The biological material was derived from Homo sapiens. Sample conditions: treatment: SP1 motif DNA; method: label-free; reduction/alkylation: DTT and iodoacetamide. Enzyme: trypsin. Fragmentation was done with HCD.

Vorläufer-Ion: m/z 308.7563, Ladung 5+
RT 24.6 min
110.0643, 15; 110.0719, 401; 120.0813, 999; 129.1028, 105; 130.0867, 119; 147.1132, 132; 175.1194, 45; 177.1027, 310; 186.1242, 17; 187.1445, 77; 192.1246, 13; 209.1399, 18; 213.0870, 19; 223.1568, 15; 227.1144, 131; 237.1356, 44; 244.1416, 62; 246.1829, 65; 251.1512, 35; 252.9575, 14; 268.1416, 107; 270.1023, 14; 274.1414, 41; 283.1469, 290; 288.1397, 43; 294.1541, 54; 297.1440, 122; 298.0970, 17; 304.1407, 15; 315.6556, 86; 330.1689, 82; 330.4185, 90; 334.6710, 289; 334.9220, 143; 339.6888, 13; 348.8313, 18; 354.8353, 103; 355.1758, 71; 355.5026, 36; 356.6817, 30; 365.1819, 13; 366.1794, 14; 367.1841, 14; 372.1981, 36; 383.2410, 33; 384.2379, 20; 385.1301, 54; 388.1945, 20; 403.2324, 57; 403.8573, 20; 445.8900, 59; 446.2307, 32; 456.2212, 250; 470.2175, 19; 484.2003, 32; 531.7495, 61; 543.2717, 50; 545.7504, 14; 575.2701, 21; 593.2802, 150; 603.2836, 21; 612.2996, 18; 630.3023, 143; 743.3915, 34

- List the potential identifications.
  GFSRPDHLSC[Carbamidomethyl]HVK [confident, 99%]

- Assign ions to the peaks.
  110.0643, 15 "none"; 110.0719, 401 "immonium H"; 120.0813, 999 "immonium F"; 129.1028, 105 "y1-H2O+"; 130.0867, 119 "y1-NH3+"; 147.1132, 132 "y1+"; 175.1194, 45 "none"; 177.1027, 310 "a2+"; 186.1242, 17 "none"; 187.1445, 77 "none"; 192.1246, 13 "y3++"; 209.1399, 18 "internal HV-CO"; 213.0870, 19 "internal PD"; 223.1568, 15 "internal HL-CO"; 227.1144, 131 "none"; 237.1356, 44 "internal HV"; 244.1416, 62 "internal SR"; 246.1829, 65 "y2+"; 251.1512, 35 "internal HL"; 252.9575, 14 "none"; 268.1416, 107 "none"; 270.1023, 14 "internal C[Carbamidomethyl]H-CO"; 274.1414, 41 "none"; 283.1469, 290 "none"; 288.1397, 43 "none"; 294.1541, 54 "y7+++"; 297.1440, 122 "none"; 298.0970, 17 "internal C[Carbamidomethyl]H"; 304.1407, 15 "none"; 315.6556, 86 "y5++"; 330.1689, 82 "none"; 330.4185, 90 "none"; 334.6710, 289 "none"; 334.9220, 143 "none"; 339.6888, 13 "none"; 348.8313, 18 "none"; 354.8353, 103 "none"; 355.1758, 71 "none"; 355.5026, 36 "none"; 356.6817, 30 "none"; 365.1819, 13 "none"; 366.1794, 14 "internal DHL"; 367.1841, 14 "none"; 372.1981, 36 "y6++"; 383.2410, 33 "y3+"; 384.2379, 20 "none"; 385.1301, 54 "internal SC[Carbamidomethyl]H"; 388.1945, 20 "none"; 403.2324, 57 "none"; 403.8573, 20 "none"; 445.8900, 59 "y11+++"; 446.2307, 32 "none"; 456.2212, 250 "internal SRPD"; 470.2175, 19 "none"; 484.2003, 32 "internal SC[Carbamidomethyl]HV"; 531.7495, 61 "none"; 543.2717, 50 "y4+"; 545.7504, 14 "none"; 575.2701, 21 "none"; 593.2802, 150 "none"; 603.2836, 21 "none"; 612.2996, 18 "y5-H2O+"; 630.3023, 143 "y5+"; 743.3915, 34 "y6+"